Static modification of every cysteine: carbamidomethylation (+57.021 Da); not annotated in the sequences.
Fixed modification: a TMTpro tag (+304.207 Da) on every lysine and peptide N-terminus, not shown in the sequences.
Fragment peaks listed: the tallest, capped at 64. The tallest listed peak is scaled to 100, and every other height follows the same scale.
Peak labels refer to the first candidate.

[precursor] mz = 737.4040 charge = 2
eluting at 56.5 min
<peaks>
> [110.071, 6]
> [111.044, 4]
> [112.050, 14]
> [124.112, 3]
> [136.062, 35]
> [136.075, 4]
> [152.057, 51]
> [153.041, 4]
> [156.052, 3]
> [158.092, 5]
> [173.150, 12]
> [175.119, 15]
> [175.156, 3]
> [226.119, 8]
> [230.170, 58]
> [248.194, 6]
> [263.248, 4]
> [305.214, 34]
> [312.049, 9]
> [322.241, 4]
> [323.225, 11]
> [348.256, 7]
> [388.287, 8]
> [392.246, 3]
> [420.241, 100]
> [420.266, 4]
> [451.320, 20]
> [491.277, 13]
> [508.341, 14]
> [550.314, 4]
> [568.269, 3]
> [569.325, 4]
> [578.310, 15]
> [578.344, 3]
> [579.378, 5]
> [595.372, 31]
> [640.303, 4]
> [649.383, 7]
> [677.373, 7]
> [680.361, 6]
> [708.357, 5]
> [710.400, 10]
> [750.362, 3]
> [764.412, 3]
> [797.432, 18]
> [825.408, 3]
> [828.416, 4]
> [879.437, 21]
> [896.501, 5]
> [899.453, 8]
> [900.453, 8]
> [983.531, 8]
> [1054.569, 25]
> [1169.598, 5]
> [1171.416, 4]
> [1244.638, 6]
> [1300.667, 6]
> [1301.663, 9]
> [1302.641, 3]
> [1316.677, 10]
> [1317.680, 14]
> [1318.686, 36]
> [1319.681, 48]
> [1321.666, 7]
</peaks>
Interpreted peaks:
y1+: 451.320
y2+: 508.341
y3+: 595.372
y4+: 710.400
y5+: 797.432
y6+: 896.501
y7+: 983.531
y8+: 1054.569
b1+: 420.241
b2+: 491.277
b3+: 578.310
b4+: 677.373
b5+: 764.412
b6+: 879.437
y3-NH3+: 578.344
a1+: 392.246
a3+: 550.314
a4+: 649.383
whole tag: 305.214
Candidates:
* N[+0.9840]ASVSDSGK - 0.99
PTMs: deamidation on N1 | Molecular formula: C49[13C]14H106N12[15N]4O23 | Precursor error: -2.3 ppm | Share of listed intensity explained: 41% | Backbone bonds with an ion: 8 of 8 | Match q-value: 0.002 | Taxon: Homo sapiens | Neutral mass: 1472.793 Da | Order not fixed by the main ion series: none

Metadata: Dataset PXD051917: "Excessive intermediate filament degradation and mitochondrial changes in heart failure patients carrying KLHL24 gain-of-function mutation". The sample derives from Homo sapiens. Cleavage enzyme: trypsin. MS/MS on Orbitrap Exploris 480, fragmentation by HCD.